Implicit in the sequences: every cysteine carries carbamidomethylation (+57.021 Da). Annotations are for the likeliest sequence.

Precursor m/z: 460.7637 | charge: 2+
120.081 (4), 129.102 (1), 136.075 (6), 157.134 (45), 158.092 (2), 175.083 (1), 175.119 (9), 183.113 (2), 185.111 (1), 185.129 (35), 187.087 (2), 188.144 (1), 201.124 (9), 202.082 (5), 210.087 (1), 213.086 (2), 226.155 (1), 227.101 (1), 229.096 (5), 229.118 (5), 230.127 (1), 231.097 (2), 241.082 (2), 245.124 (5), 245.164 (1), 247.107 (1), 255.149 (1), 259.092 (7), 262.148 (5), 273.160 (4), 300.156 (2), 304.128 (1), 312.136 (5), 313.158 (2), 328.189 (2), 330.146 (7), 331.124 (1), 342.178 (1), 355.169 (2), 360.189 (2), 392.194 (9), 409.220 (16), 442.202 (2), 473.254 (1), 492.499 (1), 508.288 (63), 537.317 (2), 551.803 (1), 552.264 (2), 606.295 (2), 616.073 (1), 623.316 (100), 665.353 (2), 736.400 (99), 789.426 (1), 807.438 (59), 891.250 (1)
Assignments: 175.119: y1 +R; 262.148: y2 +S; 409.220: y3 +F; 508.288: y4 +V; 623.316: y5 +D; 736.400: y6 +I; 807.438: y7 +A; 185.129: b2 +LA; 158.092: y1-17; 245.124: y2-17; 392.194: y3-17; 360.189: y6-17^2; 789.426: y7-18; 157.134: a2; 201.124: ID-28 internal; 229.118: ID internal; 300.156: AID internal; 328.189: IDV internal; 120.081: immonium F
Shortlist: {"LAIDVFSR": "99%"}
Formula: C42H69N11O12; Calculated mass: 919.5127 Da; Mass error: +0.1 ppm; Bond coverage: 7 of 7; Organism: Trichoplusia ni; Precursor neutral mass: 919.513 Da

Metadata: Species listed for the study: Spodoptera frugiperda and Trichoplusia ni. The sample: strain: High Five; material: cells; extract: tryptic peptides, high pH reversed-phase prefractionated; method: MaxQuant Andromeda peak list, HCD FTMS. Enzyme: trypsin. Charge deconvolution was applied to those fragments whose charge was readable.